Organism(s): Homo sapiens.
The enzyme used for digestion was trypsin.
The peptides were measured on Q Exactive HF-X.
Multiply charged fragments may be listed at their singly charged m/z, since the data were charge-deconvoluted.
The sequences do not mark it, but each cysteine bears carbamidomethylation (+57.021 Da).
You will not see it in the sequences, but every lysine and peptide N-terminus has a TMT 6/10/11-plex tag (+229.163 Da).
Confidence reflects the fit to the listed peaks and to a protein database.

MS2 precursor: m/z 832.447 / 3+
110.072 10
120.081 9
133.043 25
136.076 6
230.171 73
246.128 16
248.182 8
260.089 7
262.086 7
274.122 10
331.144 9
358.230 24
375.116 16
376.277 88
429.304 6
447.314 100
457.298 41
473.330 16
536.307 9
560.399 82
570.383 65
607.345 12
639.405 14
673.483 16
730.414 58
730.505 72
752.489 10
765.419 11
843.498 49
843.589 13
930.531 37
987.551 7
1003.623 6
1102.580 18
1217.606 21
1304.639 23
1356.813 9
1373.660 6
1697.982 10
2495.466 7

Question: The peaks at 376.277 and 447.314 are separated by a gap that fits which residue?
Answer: The separation is 71.037, consistent with alanine (A) at residue mass 71.037.

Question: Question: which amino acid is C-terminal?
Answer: Lysine, symbol K.

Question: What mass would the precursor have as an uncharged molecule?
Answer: First m/z − 1.00728, then × 3: 2494.319 Da.

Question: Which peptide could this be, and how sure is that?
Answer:
#1 QVICLSGDDSSTCIGILAK (very high, 99%)

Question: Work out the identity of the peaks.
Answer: 447.314 (y2); 376.277 (y1); 560.399 (y3); 230.171 (whole tag); 730.505 (y5); 570.383 (b3); 730.414 (b4); 843.498 (b5); 457.298 (b2); 930.531 (b6); 133.043 (imm(C(cam))); 358.230 (b1); 1304.639 (b10); 1217.606 (b9); 1102.580 (b8); 246.128 (int. IC-CO); 375.116 (int. SGDD); 673.483 (y4); 843.589 (y6); 274.122 (int. IC); 331.144 (int. CIG); 262.086 (int. TC); 987.551 (b7); 260.089 (int. SGD); 1003.623 (y7); 429.304 (a2); 1373.660 (b11-H2O)

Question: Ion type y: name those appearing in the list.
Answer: y1, y2, y3, y4, y5, y6 and y7.